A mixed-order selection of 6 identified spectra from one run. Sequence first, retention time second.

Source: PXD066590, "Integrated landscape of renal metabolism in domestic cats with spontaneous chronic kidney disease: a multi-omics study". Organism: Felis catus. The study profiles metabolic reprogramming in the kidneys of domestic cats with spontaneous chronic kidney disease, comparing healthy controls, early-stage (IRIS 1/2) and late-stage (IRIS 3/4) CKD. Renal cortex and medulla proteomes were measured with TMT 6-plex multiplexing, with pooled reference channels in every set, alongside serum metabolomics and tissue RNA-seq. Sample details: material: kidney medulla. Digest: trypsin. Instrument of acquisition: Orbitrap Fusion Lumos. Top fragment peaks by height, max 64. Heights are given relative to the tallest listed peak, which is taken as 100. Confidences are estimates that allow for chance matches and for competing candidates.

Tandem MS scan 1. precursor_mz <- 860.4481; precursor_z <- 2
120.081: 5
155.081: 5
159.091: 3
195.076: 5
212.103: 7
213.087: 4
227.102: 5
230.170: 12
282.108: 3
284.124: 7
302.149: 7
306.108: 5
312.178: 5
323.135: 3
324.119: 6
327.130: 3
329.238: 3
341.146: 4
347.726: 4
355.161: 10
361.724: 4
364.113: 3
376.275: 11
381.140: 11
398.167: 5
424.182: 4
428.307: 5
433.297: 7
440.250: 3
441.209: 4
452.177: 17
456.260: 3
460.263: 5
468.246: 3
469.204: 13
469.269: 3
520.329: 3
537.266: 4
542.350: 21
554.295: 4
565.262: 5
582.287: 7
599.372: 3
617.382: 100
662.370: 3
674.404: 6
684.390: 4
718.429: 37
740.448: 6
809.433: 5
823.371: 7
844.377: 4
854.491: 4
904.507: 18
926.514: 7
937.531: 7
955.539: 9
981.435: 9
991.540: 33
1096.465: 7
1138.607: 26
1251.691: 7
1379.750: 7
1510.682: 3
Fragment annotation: {"120.081": "imm. F", "159.091": "imm. W", "195.076": "b2-NH3", "212.103": "b2", "227.102": "int PE", "230.170": "cleaved tag", "284.124": "int PEG", "323.135": "b3-H2O", "324.119": "b3-NH3", "341.146": "b3", "355.161": "int PEGA", "376.275": "y1", "381.140": "b4-NH3", "398.167": "b4", "433.297": "y2", "441.209": "a5", "452.177": "b5-NH3", "468.246": "int PEGAL", "469.204": "b5", "520.329": "y3", "554.295": "a6", "565.262": "b6-NH3", "582.287": "b6", "599.372": "y4-H2O", "617.382": "y4", "718.429": "y5", "904.507": "y6", "991.540": "y7", "1138.607": "y8", "1251.691": "y9", "1379.750": "y11"}
Possible sequences: {"NPEGALFSWTPSGK[+229.1629]": "99%"}
Retention time: 119.5 min

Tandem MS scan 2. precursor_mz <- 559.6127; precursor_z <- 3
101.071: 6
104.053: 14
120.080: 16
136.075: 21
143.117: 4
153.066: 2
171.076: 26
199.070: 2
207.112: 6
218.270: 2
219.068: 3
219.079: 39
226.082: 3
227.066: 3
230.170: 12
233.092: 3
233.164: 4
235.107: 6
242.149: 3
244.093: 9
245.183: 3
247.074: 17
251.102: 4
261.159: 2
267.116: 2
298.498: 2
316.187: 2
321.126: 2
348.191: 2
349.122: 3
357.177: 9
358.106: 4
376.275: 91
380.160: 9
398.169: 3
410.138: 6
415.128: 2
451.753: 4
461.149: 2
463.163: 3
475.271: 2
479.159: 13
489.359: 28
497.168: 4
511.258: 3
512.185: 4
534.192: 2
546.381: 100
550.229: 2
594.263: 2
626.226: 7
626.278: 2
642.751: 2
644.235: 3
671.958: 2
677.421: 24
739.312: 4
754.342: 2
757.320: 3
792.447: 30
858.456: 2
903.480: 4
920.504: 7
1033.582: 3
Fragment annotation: {"101.071": "imm. Q", "104.053": "imm. M", "120.080": "imm. F", "136.075": "imm. Y", "207.112": "int SF-CO", "219.079": "a2", "230.170": "cleaved tag", "233.092": "int YS-H2O", "233.164": "int FL-CO", "235.107": "int SF", "242.149": "int LQ", "244.093": "int QD", "245.183": "y2++", "247.074": "b2", "251.102": "int YS", "261.159": "int FL", "348.191": "int SFL", "357.177": "int LQD", "376.275": "y1", "380.160": "int YSF-H2O", "398.169": "int YSF", "410.138": "b3", "451.753": "y6-H2O++", "479.159": "b4-H2O", "489.359": "y2", "497.168": "b4", "546.381": "y3", "626.226": "b5-H2O", "644.235": "b5", "677.421": "y4", "739.312": "b6-H2O", "757.320": "b6", "792.447": "y5", "903.480": "y6-NH3", "920.504": "y6", "1033.582": "y7"}
Possible sequences: {"DMYSFLQDMGLK[+229.1629]": "99%"}
Retention time: 159.4 min

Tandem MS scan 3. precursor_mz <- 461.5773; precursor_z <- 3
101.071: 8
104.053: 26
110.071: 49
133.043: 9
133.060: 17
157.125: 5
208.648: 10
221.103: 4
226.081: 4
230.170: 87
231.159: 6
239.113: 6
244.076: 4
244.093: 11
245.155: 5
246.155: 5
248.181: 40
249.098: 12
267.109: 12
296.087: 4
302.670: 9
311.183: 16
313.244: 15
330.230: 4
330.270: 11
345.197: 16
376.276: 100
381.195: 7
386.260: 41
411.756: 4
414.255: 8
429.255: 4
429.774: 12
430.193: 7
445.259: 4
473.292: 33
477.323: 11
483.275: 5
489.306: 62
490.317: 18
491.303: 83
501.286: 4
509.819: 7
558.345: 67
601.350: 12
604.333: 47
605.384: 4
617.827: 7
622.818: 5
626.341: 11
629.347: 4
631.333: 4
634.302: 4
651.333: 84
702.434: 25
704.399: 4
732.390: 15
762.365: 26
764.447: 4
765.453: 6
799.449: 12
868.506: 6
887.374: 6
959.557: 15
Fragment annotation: {"101.071": "imm. Q", "104.053": "imm. M", "133.043": "imm. C(cam)", "230.170": "cleaved tag", "244.093": "int DQ", "245.155": "b2++", "246.155": "y2++", "302.670": "b3++", "376.276": "y1", "381.195": "y4-H2O++", "473.292": "y2-H2O", "489.306": "b2", "491.303": "y2", "601.350": "int K[+229.1629]DQ", "604.333": "b3", "617.827": "y6-NH3++", "626.341": "y6++", "634.302": "y3-NH3", "651.333": "y3", "704.399": "a4", "732.390": "b4", "762.365": "y4-NH3"}
Possible sequences: {"MK[+229.1629]DQC[+57.0215]DK[+229.1629]": "98%"}
Retention time: 16.4 min

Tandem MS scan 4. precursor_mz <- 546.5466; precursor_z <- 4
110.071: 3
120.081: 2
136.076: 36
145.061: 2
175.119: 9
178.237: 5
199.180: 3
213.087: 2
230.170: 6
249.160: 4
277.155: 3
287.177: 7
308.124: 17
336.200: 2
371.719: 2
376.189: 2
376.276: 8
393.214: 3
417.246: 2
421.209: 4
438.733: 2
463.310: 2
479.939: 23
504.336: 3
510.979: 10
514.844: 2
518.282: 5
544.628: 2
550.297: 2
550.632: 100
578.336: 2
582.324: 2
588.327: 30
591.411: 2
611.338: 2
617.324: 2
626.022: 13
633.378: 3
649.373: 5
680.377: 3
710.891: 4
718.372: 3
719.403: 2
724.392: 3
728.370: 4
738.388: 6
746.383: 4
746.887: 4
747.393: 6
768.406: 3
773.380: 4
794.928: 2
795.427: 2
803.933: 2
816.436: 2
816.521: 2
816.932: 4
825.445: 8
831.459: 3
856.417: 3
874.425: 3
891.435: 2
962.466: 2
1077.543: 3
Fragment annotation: {"136.076": "imm. Y", "145.061": "b2", "175.119": "y1", "213.087": "int PD", "230.170": "cleaved tag", "249.160": "int YL-CO", "277.155": "int YL", "287.177": "y4++", "308.124": "b3", "393.214": "a4", "417.246": "y3", "421.209": "b4", "479.939": "y10+++", "518.282": "y11+++", "550.632": "y12+++", "588.327": "y13+++", "626.022": "y14+++", "680.377": "y15+++", "710.891": "b11-H2O++", "719.403": "y10++", "768.406": "y11-NH3++", "816.436": "y12-H2O++", "816.932": "y12-NH3++", "825.445": "y12++", "891.435": "y7-NH3", "962.466": "y8-NH3"}
Possible sequences: {"SGYLLPDTK[+229.1629]AYGDRIER": "99%"}
Retention time: 48.6 min

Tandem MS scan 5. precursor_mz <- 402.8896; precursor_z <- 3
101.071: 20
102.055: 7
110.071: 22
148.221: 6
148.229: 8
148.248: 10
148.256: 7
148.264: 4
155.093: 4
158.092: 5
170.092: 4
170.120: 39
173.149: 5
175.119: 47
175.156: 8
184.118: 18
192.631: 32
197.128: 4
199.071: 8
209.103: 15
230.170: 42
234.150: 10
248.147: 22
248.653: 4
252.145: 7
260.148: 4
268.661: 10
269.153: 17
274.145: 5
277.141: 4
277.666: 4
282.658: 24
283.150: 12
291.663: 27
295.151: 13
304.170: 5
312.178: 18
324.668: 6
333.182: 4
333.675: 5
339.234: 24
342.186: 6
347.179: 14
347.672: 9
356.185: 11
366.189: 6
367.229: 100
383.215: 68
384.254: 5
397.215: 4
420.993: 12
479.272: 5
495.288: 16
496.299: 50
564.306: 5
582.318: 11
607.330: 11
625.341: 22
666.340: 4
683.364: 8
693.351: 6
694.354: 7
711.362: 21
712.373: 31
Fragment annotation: {"101.071": "imm. Q", "102.055": "imm. E", "110.071": "imm. H", "158.092": "y1-NH3", "175.119": "y1", "184.118": "b1++", "209.103": "int AH", "230.170": "cleaved tag", "248.147": "b2++", "248.653": "y4++", "282.658": "b3-H2O++", "283.150": "b3-NH3++", "291.663": "b3++", "295.151": "y2-NH3", "304.170": "y5-H2O++", "312.178": "y2", "339.234": "a1", "347.179": "b4-H2O++", "347.672": "b4-NH3++", "356.185": "b4++", "366.189": "y3-NH3", "367.229": "b1", "383.215": "y3", "397.215": "prec-NH3+++", "479.272": "y4-NH3", "495.288": "b2", "496.299": "y4", "564.306": "b3-H2O", "582.318": "b3", "607.330": "y5-H2O", "625.341": "y5", "683.364": "a4", "693.351": "b4-H2O", "711.362": "b4", "712.373": "y6"}
Possible sequences: {"[+229.1629]-HQSEIAHR": "99%"}
Retention time: 13.9 min

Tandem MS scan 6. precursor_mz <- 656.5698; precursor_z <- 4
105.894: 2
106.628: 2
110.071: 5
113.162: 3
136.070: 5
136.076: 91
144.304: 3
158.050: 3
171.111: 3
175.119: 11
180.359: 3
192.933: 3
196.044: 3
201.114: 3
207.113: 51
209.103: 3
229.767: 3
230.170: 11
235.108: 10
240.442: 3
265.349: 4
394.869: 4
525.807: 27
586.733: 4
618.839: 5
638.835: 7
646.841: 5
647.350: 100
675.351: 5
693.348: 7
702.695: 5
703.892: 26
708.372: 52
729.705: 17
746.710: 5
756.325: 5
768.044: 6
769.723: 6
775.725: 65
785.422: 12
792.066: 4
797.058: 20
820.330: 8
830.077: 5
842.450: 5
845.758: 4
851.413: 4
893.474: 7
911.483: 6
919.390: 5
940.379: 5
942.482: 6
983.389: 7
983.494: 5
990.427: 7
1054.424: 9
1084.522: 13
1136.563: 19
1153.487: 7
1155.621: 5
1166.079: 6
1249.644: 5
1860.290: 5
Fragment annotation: {"110.071": "imm. H", "136.076": "imm. Y", "171.111": "int IG", "175.119": "y1", "207.113": "a2", "209.103": "int HA", "230.170": "cleaved tag", "235.108": "b2", "525.807": "y6++", "618.839": "y8++", "638.835": "y9-NH3++", "647.350": "y9++", "693.348": "y5", "703.892": "y10++", "729.705": "y16+++", "768.044": "y17+++", "785.422": "y11++", "797.058": "y18+++", "842.450": "y12++", "851.413": "y19+++", "940.379": "b8", "942.482": "y14++", "990.427": "b9-CH4SO", "1054.424": "b9", "1153.487": "b10-CH4SO"}
Possible sequences: {"AYSDM[+15.9949]REANYIGADK[+229.1629]YFHAR": "99%"}
Retention time: 36.1 min